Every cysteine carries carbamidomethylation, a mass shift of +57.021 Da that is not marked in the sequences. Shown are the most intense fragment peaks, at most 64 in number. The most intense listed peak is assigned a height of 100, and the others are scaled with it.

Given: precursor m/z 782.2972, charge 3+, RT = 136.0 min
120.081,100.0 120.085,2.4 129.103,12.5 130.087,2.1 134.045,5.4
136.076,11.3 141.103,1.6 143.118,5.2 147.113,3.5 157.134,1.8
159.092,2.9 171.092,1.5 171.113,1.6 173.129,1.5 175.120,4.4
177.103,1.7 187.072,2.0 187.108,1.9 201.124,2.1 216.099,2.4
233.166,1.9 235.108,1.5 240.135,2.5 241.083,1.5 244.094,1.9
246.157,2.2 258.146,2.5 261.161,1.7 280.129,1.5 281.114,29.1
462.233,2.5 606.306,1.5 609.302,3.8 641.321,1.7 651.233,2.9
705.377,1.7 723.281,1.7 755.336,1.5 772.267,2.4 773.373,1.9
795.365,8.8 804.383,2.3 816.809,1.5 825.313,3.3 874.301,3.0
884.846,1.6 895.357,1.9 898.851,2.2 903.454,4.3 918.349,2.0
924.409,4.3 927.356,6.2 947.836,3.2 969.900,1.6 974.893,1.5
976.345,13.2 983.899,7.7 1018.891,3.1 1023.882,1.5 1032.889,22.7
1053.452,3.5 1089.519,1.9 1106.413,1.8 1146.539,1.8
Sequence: KEEKEEEES[+79.9663]DDDM[+15.9949]GFGLFD, probability 0.80
Neutral mass: 2343.870 Da
Ion assignments:
120.081,100.0(imm F) 120.085,2.4(n/a) 129.103,12.5(n/a) 130.087,2.1(n/a) 134.045,5.4(y1)
136.076,11.3(n/a) 141.103,1.6(n/a) 143.118,5.2(int GL-CO) 147.113,3.5(n/a) 157.134,1.8(n/a)
159.092,2.9(n/a) 171.092,1.5(n/a) 171.113,1.6(int GL) 173.129,1.5(n/a) 175.120,4.4(n/a)
177.103,1.7(n/a) 187.072,2.0(n/a) 187.108,1.9(n/a) 201.124,2.1(n/a) 216.099,2.4(n/a)
233.166,1.9(int LF-CO) 235.108,1.5(n/a) 240.135,2.5(b2-H2O) 241.083,1.5(n/a) 244.094,1.9(n/a)
246.157,2.2(n/a) 258.146,2.5(b2) 261.161,1.7(int LF) 280.129,1.5(n/a) 281.114,29.1(y2)
462.233,2.5(n/a) 606.306,1.5(n/a) 609.302,3.8(n/a) 641.321,1.7(n/a) 651.233,2.9(n/a)
705.377,1.7(n/a) 723.281,1.7(b12-H3PO4++) 755.336,1.5(n/a) 772.267,2.4(b12++) 773.373,1.9(b6)
795.365,8.8(n/a) 804.383,2.3(n/a) 816.809,1.5(n/a) 825.313,3.3(b14-H3PO4++) 874.301,3.0(b14++)
884.846,1.6(n/a) 895.357,1.9(n/a) 898.851,2.2(b15-H3PO4++) 903.454,4.3(n/a) 918.349,2.0(n/a)
924.409,4.3(n/a) 927.356,6.2(b16-H3PO4++) 947.836,3.2(b15++) 969.900,1.6(n/a) 974.893,1.5(n/a)
976.345,13.2(b16++) 983.899,7.7(b17-H3PO4++) 1018.891,3.1(n/a) 1023.882,1.5(b17-H2O++) 1032.889,22.7(b17++)
1053.452,3.5(n/a) 1089.519,1.9(n/a) 1106.413,1.8(b18++) 1146.539,1.8(n/a)

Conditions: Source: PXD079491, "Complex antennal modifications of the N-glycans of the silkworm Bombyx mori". The sample comes from Bombyx mori. The sample was digested using trypsin. How were the spectra acquired? On Q Exactive HF, using HCD.